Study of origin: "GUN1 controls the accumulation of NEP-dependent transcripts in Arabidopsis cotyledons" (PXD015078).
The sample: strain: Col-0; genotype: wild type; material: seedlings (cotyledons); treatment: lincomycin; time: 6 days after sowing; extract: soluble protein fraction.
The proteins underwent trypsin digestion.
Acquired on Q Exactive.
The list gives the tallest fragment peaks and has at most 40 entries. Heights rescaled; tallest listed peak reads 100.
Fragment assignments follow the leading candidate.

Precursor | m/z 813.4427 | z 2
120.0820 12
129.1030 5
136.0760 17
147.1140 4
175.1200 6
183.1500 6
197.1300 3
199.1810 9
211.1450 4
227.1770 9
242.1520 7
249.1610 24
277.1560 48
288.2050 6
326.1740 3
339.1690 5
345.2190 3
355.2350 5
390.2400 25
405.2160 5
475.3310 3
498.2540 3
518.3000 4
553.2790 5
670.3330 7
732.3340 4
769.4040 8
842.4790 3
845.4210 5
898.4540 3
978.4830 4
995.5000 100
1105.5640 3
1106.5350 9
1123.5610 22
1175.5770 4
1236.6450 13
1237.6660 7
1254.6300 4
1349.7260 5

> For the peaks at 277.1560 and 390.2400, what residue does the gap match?
The match is leucine or isoleucine (L/I): gap 113.0840, residue mass 113.0841.

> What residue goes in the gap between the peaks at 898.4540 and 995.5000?
The gap is 97.0460, which matches proline (P), residue mass 97.0528.

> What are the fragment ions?
- 175.12: y1
- 670.33: y5
- 769.40: y6
- 898.45: y7
- 995.50: y8
- 498.25: y8++
- 1123.56: y9
- 1236.65: y10
- 1349.73: y11
- 277.16: b2
- 390.24: b3
- 978.48: y8-NH3
- 1106.54: y9-NH3
- 553.28: y9-H2O++
- 249.16: a2
- 199.18: internal LL-CO
- 227.18: internal LL
- 242.15: internal LQ
- 326.17: internal PEV
- 355.24: internal LLQ
- 120.08: immonium F
- 136.08: immonium Y

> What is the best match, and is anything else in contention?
{"YLLLQPEVFSNFR": "very strong"}

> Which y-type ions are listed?
y1, y5, y6, y7, y8, y9, y10 and y11.

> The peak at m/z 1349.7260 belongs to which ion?
At m/z 1349.7260: y11, corresponding to the last 11 residues (LLQPEVFSNFR), charge 1+.